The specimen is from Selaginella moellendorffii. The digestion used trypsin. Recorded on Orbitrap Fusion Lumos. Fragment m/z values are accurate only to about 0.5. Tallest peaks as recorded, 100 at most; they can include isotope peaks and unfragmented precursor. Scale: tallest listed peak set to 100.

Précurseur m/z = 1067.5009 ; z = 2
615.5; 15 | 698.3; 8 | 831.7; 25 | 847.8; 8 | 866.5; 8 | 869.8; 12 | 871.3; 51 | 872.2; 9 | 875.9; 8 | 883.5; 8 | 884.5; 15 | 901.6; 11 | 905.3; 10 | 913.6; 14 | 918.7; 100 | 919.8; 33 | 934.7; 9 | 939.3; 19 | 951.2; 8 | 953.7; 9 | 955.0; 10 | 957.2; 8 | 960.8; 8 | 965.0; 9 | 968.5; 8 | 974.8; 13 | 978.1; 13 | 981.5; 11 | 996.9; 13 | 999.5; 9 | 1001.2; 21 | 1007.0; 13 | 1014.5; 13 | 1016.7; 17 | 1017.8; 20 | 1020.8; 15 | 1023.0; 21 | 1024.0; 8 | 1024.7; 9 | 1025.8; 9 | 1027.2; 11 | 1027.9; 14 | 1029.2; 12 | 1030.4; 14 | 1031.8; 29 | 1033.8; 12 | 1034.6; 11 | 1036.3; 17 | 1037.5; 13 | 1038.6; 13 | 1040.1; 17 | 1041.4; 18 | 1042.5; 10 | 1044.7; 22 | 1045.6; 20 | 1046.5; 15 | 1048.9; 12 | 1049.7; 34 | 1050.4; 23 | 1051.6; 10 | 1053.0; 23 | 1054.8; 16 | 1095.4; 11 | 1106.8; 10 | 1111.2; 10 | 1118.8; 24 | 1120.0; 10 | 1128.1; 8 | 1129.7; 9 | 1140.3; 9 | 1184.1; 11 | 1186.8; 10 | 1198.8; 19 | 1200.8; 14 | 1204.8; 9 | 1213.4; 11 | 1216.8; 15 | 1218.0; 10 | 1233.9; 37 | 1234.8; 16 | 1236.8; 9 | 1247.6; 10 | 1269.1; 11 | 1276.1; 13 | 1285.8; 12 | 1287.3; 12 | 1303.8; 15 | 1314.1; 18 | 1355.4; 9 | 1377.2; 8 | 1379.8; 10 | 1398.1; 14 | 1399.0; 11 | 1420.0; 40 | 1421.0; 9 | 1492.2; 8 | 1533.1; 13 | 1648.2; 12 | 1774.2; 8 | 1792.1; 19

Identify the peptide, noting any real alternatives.
NAATEDLWDSLSSESGQPVK 99%

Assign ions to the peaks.
y6 615.5; y8 831.7; b8-NH3 884.5; b8 901.6; y9 918.7; y9 isotope 919.8; b9 1016.7; y10 1031.8; y11 1118.8; y11 isotope 1120.0; b11-H2O 1198.8; b11 1216.8; b11 isotope 1218.0; y12 1233.9; y12 isotope 1234.8; b12-H2O 1285.8; b12 1303.8; y13 1420.0; y13 isotope 1421.0; y14 1533.1; y15 1648.2; b17 1792.1

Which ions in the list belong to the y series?
y6, y8, y9, y10, y11, y12, y13, y14 and y15.

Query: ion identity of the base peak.
m/z 918.7 is assigned as y9, that is, the last 9 residues (SSESGQPVK), charge 1+.

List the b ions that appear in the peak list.
b8, b9, b11, b12 and b17.

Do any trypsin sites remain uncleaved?
Missed sites: 0.